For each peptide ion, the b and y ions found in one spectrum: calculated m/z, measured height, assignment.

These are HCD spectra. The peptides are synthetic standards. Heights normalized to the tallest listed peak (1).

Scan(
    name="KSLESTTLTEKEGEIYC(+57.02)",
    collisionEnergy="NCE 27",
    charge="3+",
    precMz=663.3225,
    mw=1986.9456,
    masses=[179.048,342.112,455.196,458.261,481.264,646.341,674.354,702.864,747.388,767.386,823.928,860.472,898.398,905.459,961.520,1027.440,1090.563,1128.488,1218.658],
    heights=[1.000,0.380,0.023,0.024,0.014,0.036,0.034,0.032,0.062,0.154,0.276,0.131,0.026,0.212,0.052,0.021,0.088,0.039,0.016],
    label=["y1","y2","y3","b4","b9 2+","b6","b12 2+","b13 2+","b7","b14 2+","b15 2+","b8","y7","b16 2+","b9","y8","b10","y9","b11"]
)

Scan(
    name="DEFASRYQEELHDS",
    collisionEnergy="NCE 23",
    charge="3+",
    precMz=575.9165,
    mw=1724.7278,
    masses=[106.050,236.114,245.077,353.661,358.136,365.156,392.145,429.185,435.193,463.182,471.220,499.222,510.717,550.214,563.744,588.768,600.262,632.284,667.802,706.315,729.305,741.336,805.858,810.850,857.364,869.379,1020.427],
    heights=[0.007,0.002,0.530,0.012,0.030,0.002,0.102,0.003,0.005,0.027,0.023,0.011,0.006,0.004,0.004,0.034,0.020,0.277,0.551,0.009,0.036,1.000,0.004,0.016,0.006,0.003,0.006],
    label=["y1","y4 2+","b2","b6 2+","y3","y6 2+","b3","y7 2+","b7 2+","b4","y4","b8 2+","y8 2+","b5","b9 2+","y9 2+","y5","y10 2+","y11 2+","b6","y6","y12 2+","y13 2+","b13 2+","y7","b7","y8"]
)

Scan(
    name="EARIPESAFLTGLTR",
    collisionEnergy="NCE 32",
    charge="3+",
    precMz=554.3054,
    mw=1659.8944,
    masses=[175.119,201.087,274.164,276.167,284.166,330.706,348.687,357.188,389.251,392.203,404.240,427.722,446.272,470.272,501.256,547.320,557.798,567.325,608.322,660.404,696.367,730.915,783.400,807.472,854.437,878.509,965.541,1001.505,1094.584,1114.589],
    heights=[0.057,0.003,0.026,0.042,0.004,0.017,0.010,0.024,0.060,0.030,0.004,0.097,0.490,0.046,0.069,1.000,0.005,0.019,0.017,0.478,0.106,0.008,0.118,0.250,0.533,0.040,0.037,0.349,0.003,0.034],
    label=["y1","b2","y5 2+","y2","b5 2+","y6 2+","b6 2+","b3","y3","b7 2+","y7 2+","b8 2+","y4","b4","b9 2+","y5","b10 2+","b5","b11 2+","y6","b6","y13 2+","b7","y7","b8","y8","y9","b9","y10","b10"]
)

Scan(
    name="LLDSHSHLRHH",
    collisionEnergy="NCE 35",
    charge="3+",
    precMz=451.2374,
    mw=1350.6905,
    masses=[156.077,227.175,293.136,393.710,449.237,462.239,505.755,562.321,563.268,619.810,699.380,786.412],
    heights=[1.000,0.071,0.090,0.170,0.197,0.110,0.211,0.351,0.285,0.166,0.438,0.562],
    label=["y1","b2","y2","y6 2+","y3","y7 2+","y8 2+","y4","y9 2+","y10 2+","y5","y6"]
)

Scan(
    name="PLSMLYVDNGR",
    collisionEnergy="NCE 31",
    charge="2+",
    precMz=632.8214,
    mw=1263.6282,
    masses=[175.119,211.144,298.176,346.183,429.217,560.279,723.342,836.426,1054.499,1167.583],
    heights=[0.414,0.413,0.332,0.121,0.093,0.126,0.459,0.688,1.000,0.155],
    label=["y1","b2","b3","y3","b4","y5","y6","y7","y9","y10"]
)

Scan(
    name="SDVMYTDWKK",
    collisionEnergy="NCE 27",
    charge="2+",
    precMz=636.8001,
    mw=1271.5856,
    masses=[147.113,203.066,275.208,302.135,420.716,433.175,461.287,486.236,535.771,576.314,593.284,596.238,677.362,812.313,840.425,971.466,998.392,1070.534,1126.487,1185.561],
    heights=[0.114,0.356,0.104,1.000,0.037,0.167,0.204,0.175,0.524,0.120,0.088,0.063,0.413,0.025,0.870,0.752,0.016,0.141,0.003,0.011],
    label=["y1","b2","y2","b3","y6 2+","b4","y3","y7 2+","y8 2+","y4","y9 2+","b5","y5","b7","y6","y7","b8","y8","b9","y9"]
)

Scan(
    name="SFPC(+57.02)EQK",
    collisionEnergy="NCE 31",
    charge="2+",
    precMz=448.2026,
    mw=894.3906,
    masses=[147.113,235.108,275.171,331.152,404.214,404.687,564.245,661.297],
    heights=[0.028,0.116,0.058,0.700,0.049,0.019,0.166,1.000],
    label=["y1","b2","y2","y5 2+","y3","y6 2+","y4","y5"]
)

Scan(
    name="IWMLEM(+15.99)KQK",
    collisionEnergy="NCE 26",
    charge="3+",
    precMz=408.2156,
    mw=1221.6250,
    masses=[147.113,275.171,275.655,300.171,340.176,396.718,403.266,431.211,462.238,550.302,555.278,679.344,792.428,923.469],
    heights=[0.083,0.048,0.053,0.188,0.023,0.200,0.051,0.041,0.887,0.110,1.000,0.306,0.511,0.160],
    label=["y1","y2","y4 2+","b2","y5 2+","y6 2+","y3","b3","y7 2+","y4","y8 2+","y5","y6","y7"]
)

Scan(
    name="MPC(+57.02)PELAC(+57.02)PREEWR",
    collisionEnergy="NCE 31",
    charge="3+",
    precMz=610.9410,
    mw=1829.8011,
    masses=[175.119,229.101,361.198,389.131,436.722,490.241,516.738,552.256,608.798,615.227,619.283,671.291,673.320,721.846,728.311,735.812,799.348,801.861,828.852,850.388,872.437,1341.575,1442.685],
    heights=[0.030,0.030,0.134,0.122,0.010,0.012,0.016,0.050,0.091,0.002,0.006,0.003,0.068,1.000,0.003,0.007,0.002,0.296,0.001,0.212,0.004,0.002,0.001],
    label=["y1","b2","y2","b3","y6 2+","y3","y7 2+","y8 2+","y9 2+","b5","y4","b11 2+","y10 2+","y11 2+","b6","b12 2+","b7","y12 2+","b13 2+","y13 2+","y6","b11","y11"]
)

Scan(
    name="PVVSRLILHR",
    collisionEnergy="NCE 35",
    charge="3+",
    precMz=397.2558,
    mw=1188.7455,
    masses=[175.119,197.128,270.169,312.178,425.262,447.785,497.319,538.346,546.854,651.430],
    heights=[0.497,0.148,0.026,0.062,0.077,0.096,0.903,0.108,1.000,0.063],
    label=["y1","b2","b5 2+","y2","y3","y7 2+","y8 2+","y4","y9 2+","y5"]
)

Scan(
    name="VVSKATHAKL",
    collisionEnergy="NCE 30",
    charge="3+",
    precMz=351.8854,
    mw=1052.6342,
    masses=[132.102,199.144,234.650,260.197,285.174,286.176,320.692,331.234,384.740,428.256,468.293,477.790,569.341,586.356,640.378,768.473,855.505],
    heights=[0.108,0.238,0.042,0.433,0.022,0.020,0.054,0.251,0.346,0.906,0.244,0.317,0.319,0.019,1.000,0.183,0.237],
    label=["y1","b2","y4 2+","y2","y5 2+","b3","y6 2+","y3","y7 2+","y8 2+","y4","y9 2+","y5","b6","y6","y7","y8"]
)

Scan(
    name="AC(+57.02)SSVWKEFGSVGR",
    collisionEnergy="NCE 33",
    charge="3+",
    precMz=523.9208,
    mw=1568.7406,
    masses=[159.092,175.119,232.075,232.140,319.107,331.209,418.241,440.238,475.262,505.208,533.277,582.812,622.331,626.328,669.844,749.859,751.373,879.468,948.424,1065.548,1164.616],
    heights=[0.425,0.235,0.371,0.091,0.035,0.101,0.111,0.244,0.618,0.021,0.470,0.153,0.708,0.332,0.908,0.180,1.000,0.586,0.037,0.304,0.024],
    label=["immonium W","y1","b2","y2","b3","y3","y4","y8 2+","y5","b5","y9 2+","y10 2+","y6","y11 2+","y12 2+","y13 2+","y7","y8","b8","y9","y10"]
)

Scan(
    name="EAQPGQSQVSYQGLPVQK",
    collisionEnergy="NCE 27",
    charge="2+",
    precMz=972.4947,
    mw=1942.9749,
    masses=[147.113,201.087,275.171,329.146,374.240,426.198,471.293,483.220,584.377,611.278,641.398,698.310,731.388,759.899,769.457,808.426,826.369,872.455,925.437,932.520,1012.469,1019.552,1118.620,1175.533,1246.679,1303.591,1333.711,1360.613,1461.770,1473.697,1518.791,1615.844],
    heights=[0.026,0.011,0.068,0.083,0.015,0.007,0.645,0.013,0.025,0.039,0.116,0.016,0.006,0.005,0.052,1.000,0.018,0.038,0.033,0.043,0.008,0.181,0.078,0.008,0.042,0.008,0.107,0.006,0.013,0.029,0.018,0.131],
    label=["y1","b2","y2","b3","y3","b4","y4","b5","y5","b6","y6","b7","y13 2+","y14 2+","y7","y15 2+","b8","y16 2+","b9","y8","b10","y9","y10","b11","y11","b12","y12","b13","y13","b14","y14","y15"]
)

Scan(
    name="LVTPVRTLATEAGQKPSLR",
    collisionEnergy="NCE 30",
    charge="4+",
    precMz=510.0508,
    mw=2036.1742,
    masses=[175.119,213.160,300.695,314.207,364.724,393.235,428.754,472.288,493.275,543.799,575.332,579.317,600.383,609.015,635.859,642.037,728.441,785.463,856.500,862.494,985.543],
    heights=[0.023,0.178,0.017,0.027,0.009,0.069,0.121,0.170,0.015,0.028,0.374,0.034,0.045,1.000,0.011,0.171,0.018,0.047,0.023,0.034,0.009],
    label=["y1","b2","y5 2+","b3","y6 2+","y7 2+","y8 2+","y4","y9 2+","y10 2+","y16 3+","y11 2+","y5","y17 3+","y12 2+","y18 3+","y6","y7","y8","y16 2+","y9"]
)